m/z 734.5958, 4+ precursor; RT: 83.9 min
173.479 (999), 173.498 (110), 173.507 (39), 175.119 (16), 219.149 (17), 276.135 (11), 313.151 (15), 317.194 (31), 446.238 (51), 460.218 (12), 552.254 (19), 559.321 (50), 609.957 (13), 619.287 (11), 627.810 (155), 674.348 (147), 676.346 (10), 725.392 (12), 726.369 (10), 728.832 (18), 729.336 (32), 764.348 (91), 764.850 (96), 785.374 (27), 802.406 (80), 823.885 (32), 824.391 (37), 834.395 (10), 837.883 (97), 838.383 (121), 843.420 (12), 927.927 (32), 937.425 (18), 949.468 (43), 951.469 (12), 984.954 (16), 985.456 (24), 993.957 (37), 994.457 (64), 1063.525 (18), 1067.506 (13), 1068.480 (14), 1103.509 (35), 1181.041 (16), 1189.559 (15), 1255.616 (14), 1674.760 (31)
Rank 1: FVQDAHELYHSEAFPTNFQDLEAAR
Match confidence: 0.99
Chemical formula: C132H187N35O42 | Monoisotopic mass: 2934.3573 Da | Precursor mass error: -1.1 ppm | Bonds covered: 12 of 24 | Order not fixed by the main ion series: F1-Y9, H10-E12, P15-T16
Ion assignments: 175.12 -> y1+; 317.19 -> y3+; 446.24 -> y4+; 559.32 -> y5+; 674.35 -> y6+; 802.41 -> y7+; 949.47 -> y8+; 1063.53 -> y9+; 1103.51 -> b9+; 728.83 -> b12++; 764.35 -> b13++; 1674.76 -> b14+; 837.88 -> b14++; 993.96 -> b17++; 785.37 -> y7-NH3+; 927.93 -> b16-H2O++; 984.95 -> b17-H2O++; 219.15 -> a2+; 313.15 -> internal-PTN; 460.22 -> internal-FPTN; 764.85 -> b13++ isotope; 838.38 -> b14++ isotope; 985.46 -> b17-H2O++ isotope; 994.46 -> b17++ isotope

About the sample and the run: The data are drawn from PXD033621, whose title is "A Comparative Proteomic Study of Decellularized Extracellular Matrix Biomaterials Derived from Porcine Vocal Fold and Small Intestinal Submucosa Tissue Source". Derived from Sus scrofa. Conditions of this sample: material: vocal fold; treatment: decellularized. Protease used: trypsin. The instrument in this experiment was Orbitrap Fusion.